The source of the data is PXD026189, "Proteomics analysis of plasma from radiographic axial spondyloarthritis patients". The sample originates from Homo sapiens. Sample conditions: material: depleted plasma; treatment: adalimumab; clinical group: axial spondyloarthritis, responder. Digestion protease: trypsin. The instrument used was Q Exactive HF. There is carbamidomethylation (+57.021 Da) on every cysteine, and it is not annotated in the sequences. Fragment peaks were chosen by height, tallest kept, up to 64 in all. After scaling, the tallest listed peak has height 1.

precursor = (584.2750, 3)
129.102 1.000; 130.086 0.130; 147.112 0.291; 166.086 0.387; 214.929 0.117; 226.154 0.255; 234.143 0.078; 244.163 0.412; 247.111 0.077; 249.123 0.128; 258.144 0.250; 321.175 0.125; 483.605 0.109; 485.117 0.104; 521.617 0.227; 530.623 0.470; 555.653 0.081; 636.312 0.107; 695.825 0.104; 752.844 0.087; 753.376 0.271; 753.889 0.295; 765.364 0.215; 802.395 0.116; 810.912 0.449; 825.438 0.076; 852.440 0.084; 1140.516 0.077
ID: VM[Oxidation]NHICSKQ[Deamidated]DSISSK
Match confidence: very strong, 98%
Next best: none close
Modified residues: oxidation on M2 and deamidation on Q9 | Theoretical neutral mass: 1749.8026 Da | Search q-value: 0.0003 | Protein: Afamin (AFM, P43652) | Residues: 284-298 | Taxon: Homo sapiens | Precursor neutral mass: 1749.803 Da | Stretches of unproven order: V1-M2, H4-I5, C6-K8, D10-I12
Peak annotations: 129.102 [y1-H2O]; 130.086 [y1-NH3]; 147.112 [y1]; 234.143 [y2]; 247.111 [b2]; 321.175 [y3]; 636.312 [y6]; 695.825 [y12++]; 752.844 [y13++]; 765.364 [y7]; 1140.516 [y10]